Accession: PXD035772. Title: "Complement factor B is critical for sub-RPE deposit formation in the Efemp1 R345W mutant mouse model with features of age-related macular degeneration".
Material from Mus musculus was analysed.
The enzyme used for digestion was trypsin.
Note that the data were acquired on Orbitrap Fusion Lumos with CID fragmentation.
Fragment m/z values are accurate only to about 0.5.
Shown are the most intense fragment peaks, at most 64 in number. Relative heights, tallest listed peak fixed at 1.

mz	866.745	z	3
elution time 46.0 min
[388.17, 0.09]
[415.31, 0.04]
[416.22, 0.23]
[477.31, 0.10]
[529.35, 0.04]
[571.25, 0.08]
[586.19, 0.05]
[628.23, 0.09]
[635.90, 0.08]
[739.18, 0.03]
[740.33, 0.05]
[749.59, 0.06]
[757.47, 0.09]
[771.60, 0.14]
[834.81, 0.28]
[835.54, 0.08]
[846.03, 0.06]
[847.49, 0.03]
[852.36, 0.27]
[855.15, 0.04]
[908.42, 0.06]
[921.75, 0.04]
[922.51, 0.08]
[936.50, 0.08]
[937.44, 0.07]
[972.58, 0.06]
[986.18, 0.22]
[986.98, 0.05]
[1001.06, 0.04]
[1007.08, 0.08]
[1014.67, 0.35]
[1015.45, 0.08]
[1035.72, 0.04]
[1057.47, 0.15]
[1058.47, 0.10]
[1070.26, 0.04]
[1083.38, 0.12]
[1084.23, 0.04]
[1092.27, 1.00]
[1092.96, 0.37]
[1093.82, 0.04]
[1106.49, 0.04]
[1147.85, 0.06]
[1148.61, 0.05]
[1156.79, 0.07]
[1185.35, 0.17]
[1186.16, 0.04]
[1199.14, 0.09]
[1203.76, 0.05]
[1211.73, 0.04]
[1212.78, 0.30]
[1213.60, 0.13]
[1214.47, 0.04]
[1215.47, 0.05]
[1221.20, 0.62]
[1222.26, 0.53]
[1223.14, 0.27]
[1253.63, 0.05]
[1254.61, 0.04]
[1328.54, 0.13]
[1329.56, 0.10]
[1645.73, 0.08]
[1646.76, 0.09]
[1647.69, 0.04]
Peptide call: (+229.16)-GEP(+15.99)GPGGRP(+15.99)GFP(+15.99)GTP(+15.99)GMQGPP(+15.99)GER (confidence 0.50); (+229.16)-GEP(+15.99)GPGGRP(+15.99)GFP(+15.99)GTPGM(+15.99)QGPP(+15.99)GER (confidence 0.15)
Too few site-determining ions to place the modification firmly.
Precursor neutral mass: 2597.213 Da
Ions assigned (top candidate):
| m/z | ion |
|---|---|
| 388.17 | a2 |
| 416.22 | b2 |
| 477.31 | b8++ |
| 571.25 | y5 |
| 586.19 | b4 |
| 628.23 | y6 |
| 635.90 | b11++ |
| 740.33 | b6 |
| 771.60 | b14++ or y23+++ |
| 847.49 | b16-H2O++ |
| 936.50 | b8-NH3 |
| 986.18 | b18++ |
| 1007.08 | y20++ |
| 1014.67 | b19++ |
| 1035.72 | y21++ |
| 1057.47 | y10 |
| 1058.47 | y10 M+1 |
| 1083.38 | y22-H2O++ or y22-NH3++ |
| 1092.27 | y22++ |
| 1106.49 | b10-NH3 |
| 1156.79 | y23++ |
| 1212.78 | b23++ |
| 1215.47 | y12 |
| 1253.63 | b11-NH3 |
| 1254.61 | b11-NH3 M+1 |
| 1328.54 | y13 |
| 1329.56 | y13 M+1 |
| 1645.73 | y16 |
| 1646.76 | y16 M+1 |